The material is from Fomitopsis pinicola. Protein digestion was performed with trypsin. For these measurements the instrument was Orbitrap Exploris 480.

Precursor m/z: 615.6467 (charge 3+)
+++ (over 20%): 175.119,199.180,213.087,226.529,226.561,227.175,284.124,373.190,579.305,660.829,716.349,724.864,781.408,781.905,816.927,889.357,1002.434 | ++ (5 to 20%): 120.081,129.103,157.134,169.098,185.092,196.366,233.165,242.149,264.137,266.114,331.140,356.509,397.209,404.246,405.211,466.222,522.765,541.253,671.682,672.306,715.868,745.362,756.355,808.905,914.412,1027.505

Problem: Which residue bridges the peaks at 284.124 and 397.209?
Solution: Peak-to-peak difference 113.085; matches leucine or isoleucine (L/I), residue mass 113.084.

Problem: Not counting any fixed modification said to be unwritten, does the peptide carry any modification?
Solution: Negative.

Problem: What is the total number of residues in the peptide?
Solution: 16 amino acid residues.

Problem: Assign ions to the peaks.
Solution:
y1	175.119
y6	745.362
y6 2+	373.190
y8 2+	466.222
y9 2+	522.765
y10 2+	579.305
y11 2+	660.829
y12 2+	724.864
y13 2+	781.408
y14 2+	816.927
b2	213.087
b3	284.124
b4	397.209
y8-NH3	914.412
y12-H2O 2+	715.868
y12-NH3 2+	716.349
b3-H2O	266.114
a2	185.092
PA internal	169.098
II-CO internal	199.180
II internal	227.175
IQ internal	242.149
IQY internal	405.211
y13 2+ 13C	781.905

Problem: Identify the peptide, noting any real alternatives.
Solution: DPAIQYIIADNGRQDR (99%)

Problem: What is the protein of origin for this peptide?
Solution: DUF1793-domain-containing protein (FOMPIDRAFT_1054860, S8EYX6, Fomitopsis schrenkii), residues 282 to 297.

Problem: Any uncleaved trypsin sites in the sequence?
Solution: The peptide has 1, after R13.